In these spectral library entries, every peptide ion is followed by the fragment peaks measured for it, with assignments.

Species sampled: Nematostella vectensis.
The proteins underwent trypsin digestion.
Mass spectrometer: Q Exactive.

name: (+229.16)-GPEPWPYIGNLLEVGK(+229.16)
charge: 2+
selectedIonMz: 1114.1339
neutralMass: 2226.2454
mz: [110.071, 176.159, 188.159, 202.107, 230.170, 256.144, 259.196, 261.123, 284.139, 287.191, 376.275, 433.296, 485.291, 513.286, 532.365, 610.338, 658.355, 661.407, 768.422, 774.490, 796.417, 887.575, 1028.537, 1050.607, 1056.531, 1058.637, 1169.617, 1171.722, 1340.680, 1431.836, 1453.766, 1454.767, 1567.846, 1696.895, 1714.968, 1715.974, 1795.955, 2070.116, 2071.121, 2210.238]
rel: [7, 12, 12, 6, 100, 10, 6, 8, 9, 25, 27, 48, 33, 73, 31, 15, 6, 17, 52, 13, 42, 8, 7, 5, 13, 23, 9, 7, 5, 24, 6, 7, 5, 8, 6, 16, 6, 9, 27, 12]
assignment: [null, null, null, null, "tag ion", "internal PW-CO", "a1", "internal PY", "internal PW", "b1", "y1", "y2", "a3", "b3", "y3", "b4", "internal PYIGNL", "y4", "a5", "y5", "b5", "y6", "a7", null, "b7", "y8", "b8", "y9", "b10", "y11", "b11", "b11 isotope", null, null, "y13", null, null, null, null, null]
Match confidence: 0.99

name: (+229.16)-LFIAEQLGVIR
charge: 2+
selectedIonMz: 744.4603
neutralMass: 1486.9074
mz: [101.071, 102.055, 110.071, 116.070, 120.080, 156.113, 158.092, 175.118, 176.159, 188.159, 230.169, 271.175, 288.201, 315.257, 343.252, 402.245, 444.290, 462.326, 466.273, 490.320, 557.374, 575.408, 603.404, 674.440, 685.432, 803.482, 814.472, 820.509, 885.510, 931.540, 998.594, 1044.623, 1101.645, 1145.661, 1200.712, 1258.746, 1312.756, 1329.782, 1330.779, 1469.895]
rel: [5, 4, 4, 4, 4, 6, 6, 46, 12, 8, 78, 14, 5, 32, 47, 6, 6, 7, 4, 32, 5, 5, 22, 22, 19, 22, 9, 4, 27, 26, 22, 9, 24, 53, 9, 19, 8, 40, 100, 4]
assignment: ["imm. Q", "imm. E", null, null, "imm. F", null, "y1-NH3", "y1", null, null, "tag ion", "y2-NH3", "y2", "a1", "b1", null, "y4", "a2", null, "b2", "y5", "a3", "b3", "b4", "y6", "b5", "y7", null, "y8", "b6", "y9", "b7", "b8", "y10", "b9", null, null, null, null, null]
Match confidence: 0.99

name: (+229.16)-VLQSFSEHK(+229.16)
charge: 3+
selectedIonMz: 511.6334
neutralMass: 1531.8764
mz: [101.071, 102.055, 110.071, 120.081, 156.076, 175.118, 207.112, 230.169, 301.242, 329.237, 376.274, 442.321, 459.348, 477.240, 495.323, 495.352, 513.333, 542.384, 570.379, 573.296, 624.364, 629.416, 639.400, 644.333, 657.410, 663.303, 711.398, 729.406, 776.386, 776.482, 804.478, 873.500, 876.474, 891.511, 931.594, 959.590, 963.505, 1020.553, 1283.741, 1375.766]
rel: [9, 13, 78, 91, 7, 10, 6, 51, 8, 25, 69, 32, 8, 7, 5, 31, 100, 5, 43, 14, 18, 6, 21, 11, 42, 7, 10, 27, 5, 6, 9, 6, 5, 10, 9, 5, 6, 8, 10, 7]
assignment: ["imm. Q", "imm. E", "imm. H", "imm. F", null, null, null, "tag ion", "a1", "b1", "y1", "b2", null, null, "y2-H2O", null, "y2", "a3", "b3", null, "y3-H2O", "a4", "b4-H2O", null, "b4", null, "y4-H2O", "y4", null, "a5", "b5", "b6-H2O", "y5", "b6", null, null, "y6", "b7", null, null]
Match confidence: 0.99

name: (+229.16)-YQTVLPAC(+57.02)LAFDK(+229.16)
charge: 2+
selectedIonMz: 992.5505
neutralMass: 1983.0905
mz: [110.071, 136.075, 140.046, 175.118, 176.159, 188.159, 230.169, 248.179, 329.126, 365.237, 376.274, 393.232, 442.211, 491.300, 513.247, 521.290, 578.309, 594.342, 604.327, 622.337, 638.368, 677.378, 693.410, 703.394, 709.405, 721.404, 806.495, 822.487, 834.488, 868.433, 961.066, 961.480, 982.515, 1150.607, 1263.692, 1363.760, 1464.816, 1609.823, 1764.828, 1826.963]
rel: [5, 5, 7, 4, 14, 8, 100, 5, 7, 12, 67, 25, 4, 13, 4, 25, 5, 10, 4, 38, 15, 4, 13, 7, 11, 49, 5, 5, 46, 4, 6, 22, 6, 38, 9, 5, 5, 6, 4, 10]
assignment: [null, "imm. Y", null, null, null, null, "tag ion", null, "internal PAC(+57.02)", "a1", "y1", "b1", "internal LPAC(+57.02)", "y2", "internal PAC(+57.02)LA", "b2", null, "a3", "b3-H2O", "b3", "y3", null, "a4", "b4-H2O", "y4", "b4", "a5", "y5", "b5", null, null, null, "y6", "y8", "y9", null, null, null, null, null]
Match confidence: 0.99

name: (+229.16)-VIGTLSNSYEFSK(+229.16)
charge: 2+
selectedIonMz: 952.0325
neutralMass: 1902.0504
mz: [110.071, 136.075, 140.047, 176.159, 188.159, 230.170, 248.180, 301.243, 329.238, 344.212, 376.275, 442.322, 463.307, 473.327, 499.343, 520.328, 600.391, 610.374, 713.475, 739.416, 765.354, 877.531, 902.479, 928.416, 989.513, 1027.483, 1103.554, 1190.571, 1293.686, 1304.680, 1318.604, 1431.698, 1450.795, 1461.738, 1462.742, 1575.826, 1674.892, 1745.919, 1746.926, 1886.048]
rel: [6, 10, 6, 9, 8, 100, 7, 25, 46, 5, 22, 17, 18, 37, 9, 6, 11, 12, 7, 7, 7, 5, 5, 12, 4, 11, 4, 11, 4, 5, 9, 4, 11, 5, 12, 12, 4, 9, 23, 8]
assignment: [null, "imm. Y", null, null, null, "tag ion", null, "a1", "b1", null, "y1", "b2", "y2", null, "b3", null, "b4", "y3", "b5", "y4", null, null, "y5", null, "y6", null, "y7", null, "b10", null, null, null, null, "y11", null, null, null, null, null, null]
Match confidence: 0.99